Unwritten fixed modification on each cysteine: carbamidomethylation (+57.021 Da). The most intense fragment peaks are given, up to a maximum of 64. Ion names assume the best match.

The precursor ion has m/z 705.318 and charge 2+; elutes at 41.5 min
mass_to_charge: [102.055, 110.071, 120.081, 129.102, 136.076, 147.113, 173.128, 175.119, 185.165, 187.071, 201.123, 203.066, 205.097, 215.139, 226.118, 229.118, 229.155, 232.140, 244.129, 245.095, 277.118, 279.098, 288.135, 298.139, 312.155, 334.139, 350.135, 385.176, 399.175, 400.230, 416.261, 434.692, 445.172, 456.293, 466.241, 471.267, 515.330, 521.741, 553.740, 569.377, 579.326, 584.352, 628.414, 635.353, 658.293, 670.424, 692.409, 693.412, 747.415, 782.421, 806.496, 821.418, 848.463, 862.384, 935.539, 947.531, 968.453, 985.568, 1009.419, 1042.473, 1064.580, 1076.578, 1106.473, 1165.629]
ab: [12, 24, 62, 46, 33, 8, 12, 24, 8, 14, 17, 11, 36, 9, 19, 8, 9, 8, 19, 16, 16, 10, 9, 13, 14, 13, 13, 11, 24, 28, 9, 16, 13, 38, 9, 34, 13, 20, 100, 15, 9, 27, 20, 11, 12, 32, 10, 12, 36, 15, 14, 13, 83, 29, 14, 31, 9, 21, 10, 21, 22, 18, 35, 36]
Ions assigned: y7 = 658.293; y9 +GF = 862.384; y10 +M[Oxidation] = 1009.419; y11 +P = 1106.473; y11++ = 553.740; b2 +FG = 205.097; y11-CH4SO = 1042.473; y11-CH4SO++ = 521.741; H immonium = 110.071; F immonium = 120.081; Y immonium = 136.076
Possible peptides:
* FGVPM[Oxidation]GFGGPHAGY	0.80
Measured neutral mass: 1408.621 Da

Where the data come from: Proteolysis: trypsin. How were the spectra acquired? On Orbitrap Exploris 480, using HCD.